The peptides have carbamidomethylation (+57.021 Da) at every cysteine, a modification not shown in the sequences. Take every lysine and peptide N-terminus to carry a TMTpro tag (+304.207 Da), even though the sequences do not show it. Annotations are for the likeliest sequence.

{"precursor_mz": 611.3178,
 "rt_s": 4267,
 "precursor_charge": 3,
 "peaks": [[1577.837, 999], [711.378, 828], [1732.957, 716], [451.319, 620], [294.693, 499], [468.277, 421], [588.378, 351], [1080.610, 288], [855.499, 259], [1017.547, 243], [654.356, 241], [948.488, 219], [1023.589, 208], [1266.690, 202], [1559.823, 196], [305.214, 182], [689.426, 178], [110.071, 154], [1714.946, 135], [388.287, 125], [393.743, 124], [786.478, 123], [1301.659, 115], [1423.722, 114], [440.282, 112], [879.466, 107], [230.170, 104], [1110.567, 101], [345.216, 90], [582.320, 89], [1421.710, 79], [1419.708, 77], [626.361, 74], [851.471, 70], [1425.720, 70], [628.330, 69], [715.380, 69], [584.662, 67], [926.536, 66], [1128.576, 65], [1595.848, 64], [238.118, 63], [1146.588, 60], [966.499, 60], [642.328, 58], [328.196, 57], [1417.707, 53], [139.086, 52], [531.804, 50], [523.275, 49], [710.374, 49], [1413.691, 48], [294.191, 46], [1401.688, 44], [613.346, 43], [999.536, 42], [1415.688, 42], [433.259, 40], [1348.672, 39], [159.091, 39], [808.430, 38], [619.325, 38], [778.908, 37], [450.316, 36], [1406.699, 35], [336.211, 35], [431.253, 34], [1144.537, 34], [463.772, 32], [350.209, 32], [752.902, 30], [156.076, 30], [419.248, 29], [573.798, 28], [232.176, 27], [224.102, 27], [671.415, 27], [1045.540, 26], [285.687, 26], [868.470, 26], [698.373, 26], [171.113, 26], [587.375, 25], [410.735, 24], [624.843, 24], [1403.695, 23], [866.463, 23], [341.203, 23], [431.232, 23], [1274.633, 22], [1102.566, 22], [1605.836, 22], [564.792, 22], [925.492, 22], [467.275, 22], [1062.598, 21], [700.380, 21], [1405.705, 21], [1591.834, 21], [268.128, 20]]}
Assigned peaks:
y1	451.319
y2	588.378
y2²⁺	294.693
y3	689.426
y3²⁺	345.216
y4	786.478
y4²⁺	393.743
b1	468.277
b2	654.356
b3	711.378
b4	808.430
b5	879.466
y3-H2O	671.415
y3-H2O²⁺	336.211
y5-H3PO4	855.499
y6-H3PO4	926.536
y6-H3PO4²⁺	463.772
y7-H3PO4	1023.589
y8-H3PO4	1080.610
y9-H3PO4	1266.690
b6-H3PO4	948.488
b7-H3PO4	1045.540
b8-H3PO4	1146.588
b9-H3PO4²⁺	642.328
a1	440.282
a2	626.361
a5	851.471
imm(H)	110.071
imm(W)	159.091
whole tag	305.214
What it could be:
* YWGPAS(+79.97)PTHK (0.99)
PTMs: phosphorylation on S6; Molecular formula: C70[13C]14H125N16[15N]4O23P; Monoisotopic mass: 1830.9315 Da; Mass error: +0.0 ppm; Matched intensity: 52%; Backbone bonds with an ion: 9 of 9; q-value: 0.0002; Order taken from the database: none

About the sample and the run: The analysed material came from Mus musculus. Experimental condition: material: chondrocytes; extract: phosphopeptide enriched (Fe-NTA); fraction: 08. Digested with trypsin. Measurements were performed with Orbitrap Fusion Lumos as the instrument.